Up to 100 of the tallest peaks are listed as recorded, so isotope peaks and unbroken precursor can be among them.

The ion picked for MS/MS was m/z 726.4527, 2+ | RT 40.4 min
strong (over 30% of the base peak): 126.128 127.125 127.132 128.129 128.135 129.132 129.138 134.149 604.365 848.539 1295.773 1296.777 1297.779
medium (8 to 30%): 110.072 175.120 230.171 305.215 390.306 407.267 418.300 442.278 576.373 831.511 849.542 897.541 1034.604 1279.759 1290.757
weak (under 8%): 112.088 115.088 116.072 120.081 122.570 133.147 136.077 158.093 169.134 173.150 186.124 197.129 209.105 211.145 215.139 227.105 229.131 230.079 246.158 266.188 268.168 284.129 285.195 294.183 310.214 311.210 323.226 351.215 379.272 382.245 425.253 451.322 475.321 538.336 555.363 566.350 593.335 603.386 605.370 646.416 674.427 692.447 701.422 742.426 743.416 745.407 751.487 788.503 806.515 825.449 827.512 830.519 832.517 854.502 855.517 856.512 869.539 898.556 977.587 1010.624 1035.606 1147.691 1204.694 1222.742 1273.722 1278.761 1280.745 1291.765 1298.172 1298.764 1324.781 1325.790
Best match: [TMTpro]-LGEPPVLPVAR
Posterior probability: 0.99
Other possibilities: none
Mods: a TMTpro tag on the N-terminus
Elemental formula: C61[13C]7H115N15[15N]2O17
Intensity explained: 74%
Backbone bonds with an ion: 8 of 10
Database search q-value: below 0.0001
Protein match: Protein phosphatase 1 regulatory subunit 29 (Elfn2, Q68FM6)
Protein positions: 459-469
Observed mass: 1450.891 Da
Stretches of unproven order: P5-V6, P8-V9
Fragment annotation:
imm R-NH3: 112.088
reporter: 126.128
reporter: 127.125
reporter: 127.132
reporter: 128.129
reporter: 128.135
reporter: 129.132
reporter: 129.138
reporter: 133.147
reporter: 134.149
y1-NH3+: 158.093
int(PV-CO): 169.134
y1+: 175.120
int(PV): 197.129
int(LP): 211.145
int(EP): 227.105
y2-NH3+: 229.131
y2+: 246.158
int(PVA): 268.168
int(PPV): 294.183
tag ion: 305.215
int(PVL): 310.214
a1+: 390.306
int(PPVL): 407.267
b1+: 418.300
y4-NH3+: 425.253
y4+: 442.278
b2+: 475.321
y5-NH3+: 538.336
y5+: 555.363
a3+: 576.373
int(PPVLPV): 603.386
b3+: 604.365
b3+ isotope: 605.370
b4+: 701.422
y7+: 751.487
y8-NH3+: 831.511
y8-NH3+ isotope: 832.517
y8+: 848.539
y8+ isotope: 849.542
a6+: 869.539
b6+: 897.541
y9+: 977.587
b7+: 1010.624
y10+: 1034.604
y10+ isotope: 1035.606

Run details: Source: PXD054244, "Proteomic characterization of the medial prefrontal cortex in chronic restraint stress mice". This one is from Mus musculus. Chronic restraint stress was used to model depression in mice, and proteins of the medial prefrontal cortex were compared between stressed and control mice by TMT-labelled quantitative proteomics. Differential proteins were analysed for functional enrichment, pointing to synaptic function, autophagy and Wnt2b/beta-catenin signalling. Recorded for this sample: material: medial prefrontal cortex. The protein sample was treated with trypsin for digestion. Instrument used: Orbitrap Fusion Lumos.